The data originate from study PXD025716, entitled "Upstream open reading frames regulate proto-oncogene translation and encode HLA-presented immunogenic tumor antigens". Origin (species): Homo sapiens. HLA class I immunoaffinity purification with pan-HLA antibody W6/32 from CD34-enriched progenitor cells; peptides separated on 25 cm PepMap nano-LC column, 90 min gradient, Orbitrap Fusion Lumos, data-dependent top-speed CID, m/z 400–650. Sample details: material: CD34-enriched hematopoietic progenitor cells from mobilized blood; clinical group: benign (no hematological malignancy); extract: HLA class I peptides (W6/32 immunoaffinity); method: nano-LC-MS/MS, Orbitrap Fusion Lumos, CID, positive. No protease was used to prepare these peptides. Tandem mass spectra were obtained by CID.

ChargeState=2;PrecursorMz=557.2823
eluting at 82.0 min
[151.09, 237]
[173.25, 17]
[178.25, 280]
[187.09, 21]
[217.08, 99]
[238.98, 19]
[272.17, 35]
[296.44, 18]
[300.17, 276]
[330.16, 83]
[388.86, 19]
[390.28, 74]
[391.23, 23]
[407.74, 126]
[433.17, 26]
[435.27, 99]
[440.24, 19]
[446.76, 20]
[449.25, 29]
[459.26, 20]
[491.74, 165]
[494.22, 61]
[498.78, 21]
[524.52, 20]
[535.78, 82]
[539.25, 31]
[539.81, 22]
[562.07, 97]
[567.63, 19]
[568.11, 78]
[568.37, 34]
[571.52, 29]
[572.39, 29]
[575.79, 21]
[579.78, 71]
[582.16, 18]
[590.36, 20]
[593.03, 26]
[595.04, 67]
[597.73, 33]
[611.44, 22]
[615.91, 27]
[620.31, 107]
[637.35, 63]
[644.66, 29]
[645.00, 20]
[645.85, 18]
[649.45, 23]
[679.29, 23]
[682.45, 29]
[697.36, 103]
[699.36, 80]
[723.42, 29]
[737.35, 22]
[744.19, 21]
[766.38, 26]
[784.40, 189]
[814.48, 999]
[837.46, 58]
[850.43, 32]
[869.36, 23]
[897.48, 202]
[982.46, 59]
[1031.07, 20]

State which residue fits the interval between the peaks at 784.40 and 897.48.
A difference of 113.08 is observed; it matches leucine or isoleucine (L/I), residue mass 113.08.

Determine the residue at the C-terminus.
L/I (leucine or isoleucine).

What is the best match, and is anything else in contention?
SELSFDFRI
Est. probability: 99%
Also possible: none in contention

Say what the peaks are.
217.08 → b2
330.16 → b3
435.27 → y3
440.24 → y7-18^2+
449.25 → y7^2+
491.74 → b8^2+
679.29 → b6
697.36 → y5
766.38 → y6-18
784.40 → y6
897.48 → y7
982.46 → b8

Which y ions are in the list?
y3, y5, y6 and y7.

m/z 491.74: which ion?
The peak at m/z 491.74 is assigned to b8^2+, which represents the first 8 residues (SELSFDFR), charge 2+.

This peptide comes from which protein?
Mitogen-activated protein kinase kinase kinase kinase 5 (MAP4K5, Q9Y4K4), residues 764 to 772.